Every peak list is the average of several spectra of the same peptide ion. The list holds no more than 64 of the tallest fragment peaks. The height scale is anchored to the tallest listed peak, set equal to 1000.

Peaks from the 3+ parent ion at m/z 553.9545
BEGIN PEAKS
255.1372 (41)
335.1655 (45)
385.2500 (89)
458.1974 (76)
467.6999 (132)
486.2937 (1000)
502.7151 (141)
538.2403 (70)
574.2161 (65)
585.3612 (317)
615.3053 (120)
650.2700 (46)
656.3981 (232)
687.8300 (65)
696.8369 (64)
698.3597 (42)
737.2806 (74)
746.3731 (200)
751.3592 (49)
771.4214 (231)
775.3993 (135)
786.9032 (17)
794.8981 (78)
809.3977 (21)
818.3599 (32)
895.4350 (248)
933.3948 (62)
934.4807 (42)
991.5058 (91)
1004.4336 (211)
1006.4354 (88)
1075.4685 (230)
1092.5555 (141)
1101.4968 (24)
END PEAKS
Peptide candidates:
1. APVYHTGYDAVTLPR | 0.99
Chemical formula: C76H114N20O22
Theoretical neutral mass: 1658.8417 Da
Bond coverage: 12 of 14
Order not fixed by the main ion series: L13-R15
Fragment matches: y2-NH3 at 255.1372, b6++ at 335.1655, y3 at 385.2500, y4 at 486.2937, b9++ at 502.7151, b10++ at 538.2403, y5 at 585.3612, y11++ at 615.3053, y6 at 656.3981, y12-H2O++ at 687.8300, y12++ at 696.8369, y13++ at 746.3731, y7 at 771.4214, y14++ at 794.8981, y8 at 934.4807, y9 at 991.5058, b9 at 1004.4336, b10 at 1075.4685, y10 at 1092.5555

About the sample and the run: In terms of species, the sample is from Zea mays. The fragmentation method was CID.